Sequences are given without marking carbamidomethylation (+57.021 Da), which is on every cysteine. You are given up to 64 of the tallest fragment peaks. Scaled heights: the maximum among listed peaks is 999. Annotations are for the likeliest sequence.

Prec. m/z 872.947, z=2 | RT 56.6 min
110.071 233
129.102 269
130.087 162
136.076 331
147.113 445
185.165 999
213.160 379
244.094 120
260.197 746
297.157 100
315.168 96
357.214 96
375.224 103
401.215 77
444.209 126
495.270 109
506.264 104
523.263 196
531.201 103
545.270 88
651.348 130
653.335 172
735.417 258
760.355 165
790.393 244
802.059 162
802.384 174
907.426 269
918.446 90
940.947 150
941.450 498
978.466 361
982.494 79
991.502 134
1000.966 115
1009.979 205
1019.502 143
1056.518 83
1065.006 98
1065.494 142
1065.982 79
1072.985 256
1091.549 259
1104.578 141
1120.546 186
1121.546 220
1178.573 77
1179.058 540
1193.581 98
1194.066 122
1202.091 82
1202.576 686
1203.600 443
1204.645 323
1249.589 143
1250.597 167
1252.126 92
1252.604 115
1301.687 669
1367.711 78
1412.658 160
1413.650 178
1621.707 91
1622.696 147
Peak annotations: 401.215 y3 +PER, 545.270 y5 +GS, 760.355 y7 +SQ, 907.426 y8 +F, 978.466 y9 +A, 1091.549 y10 +L, 1204.645 y11 +I, 1301.687 y12 +P, 651.348 y12 2+, 315.168 b3 +VTN, 444.209 b4 +E, 297.157 b3-H2O
Call: VTNEPILAFSQGSPER
Confidence: 99%
Next best: none close
Calculated monoisotopic mass: 1743.8792 Da
Bond coverage: 9 of 15
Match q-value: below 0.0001
Source protein: Delta-1-pyrroline-5-carboxylate dehydrogenase, mitochondrial (Aldh4a1, Q8CHT0)
Position in protein: 31-46
Taxon: Mus musculus
Precursor neutral mass: 1743.879 Da
Likely also present: LVSGIQHPGSAGVYETTQHFMDIK, 3+, precursor 872.44. Ions: 147.113 y1, 213.160 b2, 260.197 y2, 357.214 b4, 375.224 y3, 506.264 y4, 653.335 y5, 735.417 b7, 790.393 y6, 918.446 y7, 1019.502 y8, 1104.578 b12, 1120.546 y9, 1249.589 y10, 1412.658 y11

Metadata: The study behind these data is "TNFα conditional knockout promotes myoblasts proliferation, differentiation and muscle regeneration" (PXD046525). The sample originates from Mus musculus. The sample: material: primary myoblasts; genotype: floxed control (Tnf flox); time: 2 days differentiation; extract: cytoplasmic protein fraction. The proteins had been digested by trypsin. Setup: Orbitrap Exploris 480, HCD.